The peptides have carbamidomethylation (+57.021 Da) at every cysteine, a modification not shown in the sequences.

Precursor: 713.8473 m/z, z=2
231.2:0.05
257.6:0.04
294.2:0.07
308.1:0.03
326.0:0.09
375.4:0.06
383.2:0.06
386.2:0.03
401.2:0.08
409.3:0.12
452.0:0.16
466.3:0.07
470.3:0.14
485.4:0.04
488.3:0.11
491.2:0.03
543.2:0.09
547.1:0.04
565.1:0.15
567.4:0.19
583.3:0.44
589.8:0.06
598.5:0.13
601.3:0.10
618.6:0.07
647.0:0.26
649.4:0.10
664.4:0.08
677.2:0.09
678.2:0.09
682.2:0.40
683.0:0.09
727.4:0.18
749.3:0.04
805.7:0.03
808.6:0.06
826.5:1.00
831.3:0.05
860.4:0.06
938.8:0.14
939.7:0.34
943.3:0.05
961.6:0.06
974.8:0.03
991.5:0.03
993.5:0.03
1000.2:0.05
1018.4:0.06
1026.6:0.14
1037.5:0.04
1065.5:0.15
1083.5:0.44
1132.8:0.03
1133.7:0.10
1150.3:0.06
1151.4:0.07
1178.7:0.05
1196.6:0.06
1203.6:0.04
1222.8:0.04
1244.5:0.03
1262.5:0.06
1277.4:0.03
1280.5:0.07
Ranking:
1) [+42.0106]-TSLGSIVCTGDFK: 75%
Precursor neutral mass: 1425.680 Da
Ion assignments: 826.5 y7+, 1083.5 y10+, 939.7 y8+, 567.4 y5+, 727.4 y6+, 470.3 b5-H2O+, 1026.6 y9+, 409.3 y3+, 488.3 b5+, 601.3 b6+, 1133.7 b11+, 401.2 b4+, 294.2 y2+, 466.3 y4+, 1280.5 b12+, 860.4 b8+, 1196.6 y11+, 961.6 b9+, 1178.7 y11-H2O+, 231.2 b2+

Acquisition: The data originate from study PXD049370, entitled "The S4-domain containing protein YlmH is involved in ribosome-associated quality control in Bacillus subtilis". Derived from Bacillus subtilis subsp. subtilis str. 168. Recorded for this sample: strain: 168; material: cells; medium: LB; extract: anti-FLAG affinity pull-down, in-gel tryptic digest. Digest: trypsin. The instrument in this experiment was Q Exactive Plus. Fragment tolerance: 0.5 m/z.